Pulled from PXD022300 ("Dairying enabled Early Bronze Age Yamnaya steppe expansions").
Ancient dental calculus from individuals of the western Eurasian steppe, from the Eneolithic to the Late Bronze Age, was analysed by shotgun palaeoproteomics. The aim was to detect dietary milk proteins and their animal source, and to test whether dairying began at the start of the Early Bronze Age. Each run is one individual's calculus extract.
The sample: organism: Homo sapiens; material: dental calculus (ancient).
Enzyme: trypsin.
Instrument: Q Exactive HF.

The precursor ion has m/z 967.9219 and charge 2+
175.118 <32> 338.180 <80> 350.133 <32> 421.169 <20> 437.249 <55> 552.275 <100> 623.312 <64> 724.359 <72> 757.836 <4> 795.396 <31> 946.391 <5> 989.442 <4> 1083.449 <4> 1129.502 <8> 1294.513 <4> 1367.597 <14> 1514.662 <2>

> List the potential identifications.
DAYAFGGGLHC(+47.98)ATADVYR
Confidence in the match: very likely

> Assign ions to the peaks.
ion	m/z
y1	175.118
y2	338.180
y3	437.249
y4	552.275
y5	623.312
y6	724.359
y7	795.396
y8	946.391
y9	1083.449
y13	1367.597
y14	1514.662
y14++	757.836
b3	350.133
b4	421.169
b10	989.442
b13-H2O	1294.513

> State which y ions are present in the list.
y1, y2, y3, y4, y5, y6, y7, y8, y9, y13 and y14.

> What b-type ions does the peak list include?
b3, b4 and b10.

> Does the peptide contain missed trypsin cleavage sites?
None.

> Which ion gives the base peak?
What appears at m/z 552.275 is y4, namely the last 4 residues (DVYR), charge 1+.